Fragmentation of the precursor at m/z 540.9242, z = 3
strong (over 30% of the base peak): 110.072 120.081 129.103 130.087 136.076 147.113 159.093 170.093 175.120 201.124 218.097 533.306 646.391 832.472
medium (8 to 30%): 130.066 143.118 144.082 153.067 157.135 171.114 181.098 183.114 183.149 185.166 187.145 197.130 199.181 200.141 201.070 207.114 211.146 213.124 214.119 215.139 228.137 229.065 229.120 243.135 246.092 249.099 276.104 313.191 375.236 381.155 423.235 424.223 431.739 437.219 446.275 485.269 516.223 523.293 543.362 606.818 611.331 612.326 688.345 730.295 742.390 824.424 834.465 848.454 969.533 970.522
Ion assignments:
  110.072 imm H
  136.076 imm Y
  159.093 imm W
  175.120 y1
  183.114 int(LS-H2O)
  201.124 int(LS)
  218.097 a2
  229.065 b2-NH3
  246.092 b2
  375.236 y3
  381.155 int(DQH)
  446.275 y4
  485.269 y8^2
  533.306 y5
  606.818 y10^2
  646.391 y6
  688.345 y11^2
  832.472 y7
  969.533 y8
Candidate sequences:
* NMYDQHWLSASLR (confidence 0.99)
Modified residues: none; Elemental formula: C71H105N21O21S; Monoisotopic mass: 1619.7515 Da; Precursor mass error: -0.4 ppm; Share of listed intensity explained: 48%

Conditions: Proteolytic enzyme: trypsin. Fragmentation technique: HCD.